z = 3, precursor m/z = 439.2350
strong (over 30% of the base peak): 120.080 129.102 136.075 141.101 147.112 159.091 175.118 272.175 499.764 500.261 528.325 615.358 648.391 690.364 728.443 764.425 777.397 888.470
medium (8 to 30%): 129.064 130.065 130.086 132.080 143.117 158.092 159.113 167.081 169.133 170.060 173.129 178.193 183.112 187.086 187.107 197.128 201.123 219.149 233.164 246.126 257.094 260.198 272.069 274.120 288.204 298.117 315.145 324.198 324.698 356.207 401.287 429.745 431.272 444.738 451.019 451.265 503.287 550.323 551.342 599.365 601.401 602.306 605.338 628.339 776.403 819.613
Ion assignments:
158.092 → y1-NH3
159.091 → W immonium
175.118 → y1
272.175 → a2
356.207 → y6-NH3++
431.272 → y3
444.738 → y7++
499.764 → y8-H2O++
500.261 → y8-NH3++
528.325 → y4
615.358 → y5
728.443 → y6
888.470 → y7
Sequence: IWQC[+57.0215]LSPQKR
Match confidence: 99%
Theoretical neutral mass: 1314.6867 Da
Precursor mass error: -2.7 ppm
Backbone bonds with an ion: 6 of 9
Observed mass: 1314.683 Da
Termini: one end was not made by the enzyme
Order not shown by the fragments: I1-Q3, Q8-K9

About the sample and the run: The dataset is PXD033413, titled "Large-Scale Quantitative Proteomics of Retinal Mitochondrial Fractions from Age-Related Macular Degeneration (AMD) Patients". The origin of the sample is Homo sapiens. Experimental condition: material: retinal pigment epithelium, organelle-enriched fraction; clinical group: no AMD (Minnesota Grading System stage 1). Proteolytic enzyme: trypsin. Spectrometer: Orbitrap Fusion Lumos.